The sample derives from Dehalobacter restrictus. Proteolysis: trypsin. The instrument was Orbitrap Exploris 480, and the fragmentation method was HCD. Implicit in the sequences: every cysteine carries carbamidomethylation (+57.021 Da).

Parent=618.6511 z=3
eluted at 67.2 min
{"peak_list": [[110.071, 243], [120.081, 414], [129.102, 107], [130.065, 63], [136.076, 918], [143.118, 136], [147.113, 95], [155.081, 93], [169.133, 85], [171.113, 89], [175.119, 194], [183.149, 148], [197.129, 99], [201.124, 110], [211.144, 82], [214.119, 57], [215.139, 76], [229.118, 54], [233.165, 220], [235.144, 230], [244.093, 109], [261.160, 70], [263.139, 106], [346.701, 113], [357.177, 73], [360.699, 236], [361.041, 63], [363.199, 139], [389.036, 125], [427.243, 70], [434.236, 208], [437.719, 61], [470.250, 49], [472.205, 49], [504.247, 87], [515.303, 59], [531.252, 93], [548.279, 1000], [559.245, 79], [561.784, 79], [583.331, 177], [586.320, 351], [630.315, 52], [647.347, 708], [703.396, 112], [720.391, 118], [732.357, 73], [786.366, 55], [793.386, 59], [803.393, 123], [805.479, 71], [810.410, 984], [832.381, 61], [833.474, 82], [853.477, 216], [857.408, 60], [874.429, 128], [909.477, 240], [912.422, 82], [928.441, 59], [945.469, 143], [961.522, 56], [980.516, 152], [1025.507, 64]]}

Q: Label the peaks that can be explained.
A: 175.12 = y1 +R | 363.20 = y3 +ST | 434.24 = y4 +A | 548.28 = y5 +N | 647.35 = y6 +V | 810.41 = y7 +Y | 909.48 = y8 +V | 980.52 = y9 +A | 261.16 = b2 +FL | 504.25 = b4 +NE | 732.36 = b6 +ID | 803.39 = b7 +A | 874.43 = b8 +A | 945.47 = b9 +A | 531.25 = y5-17 | 630.32 = y6-17 | 793.39 = y7-17 | 786.37 = b7-17 | 857.41 = b8-17 | 928.44 = b9-17 | 233.17 = a2 | 143.12 = int. AV-28 | 171.11 = int. AV | 201.12 = int. ID-28 | 214.12 = int. VN | 229.12 = int. ID | 235.14 = int. VY-28 | 244.09 = int. NE | 263.14 = int. VY | 357.18 = int. LNE | 472.21 = int. NEID | 120.08 = imm. F | 136.08 = imm. Y

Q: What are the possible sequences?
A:
1. FLNEIDAAAVYVNASTR, probability 0.99

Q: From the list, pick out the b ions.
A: b2, b4, b6, b7, b8 and b9.

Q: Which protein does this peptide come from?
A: Gamma-glutamyl phosphate reductase (proA, A0A857DIY0), residues 355 to 371.

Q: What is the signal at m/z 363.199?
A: Peak at m/z 363.199, assigned y3: the last 3 residues (STR), charge 1+.

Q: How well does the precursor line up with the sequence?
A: A theoretical m/z of 618.6513 puts the error at -0.2 ppm.